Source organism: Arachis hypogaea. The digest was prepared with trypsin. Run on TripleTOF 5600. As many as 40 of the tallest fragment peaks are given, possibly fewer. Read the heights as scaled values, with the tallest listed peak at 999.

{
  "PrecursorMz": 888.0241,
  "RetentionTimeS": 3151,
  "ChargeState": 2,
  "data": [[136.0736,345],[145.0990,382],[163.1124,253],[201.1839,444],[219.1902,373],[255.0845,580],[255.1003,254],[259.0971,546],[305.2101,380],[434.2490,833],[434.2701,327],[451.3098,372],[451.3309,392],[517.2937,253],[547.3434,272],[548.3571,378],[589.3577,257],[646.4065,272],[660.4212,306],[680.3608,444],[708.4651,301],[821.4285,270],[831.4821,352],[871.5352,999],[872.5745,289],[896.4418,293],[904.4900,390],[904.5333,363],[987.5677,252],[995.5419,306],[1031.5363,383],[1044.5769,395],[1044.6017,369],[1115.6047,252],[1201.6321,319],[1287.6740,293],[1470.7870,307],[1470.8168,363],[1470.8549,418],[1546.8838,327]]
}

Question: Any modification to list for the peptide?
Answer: Yes, this peptide carries an iTRAQ 8-plex tag on the N-terminus.

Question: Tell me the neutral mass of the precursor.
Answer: Neutral mass: 1774.034 Da; formula: (m/z − 1.00728) × 2.

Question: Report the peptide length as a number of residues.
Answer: Residues: 12.

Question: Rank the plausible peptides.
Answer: (itraq8)-ELLEDYPLLRPL, confident

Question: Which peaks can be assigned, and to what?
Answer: immonium Y at 136.0736; intact tag at 305.2101; b1 at 434.2490; b2 at 547.3434; b3 at 660.4212; y6 at 708.4651; y7 at 871.5352; b5 at 904.4900; y9 at 1115.6047; b10 at 1546.8838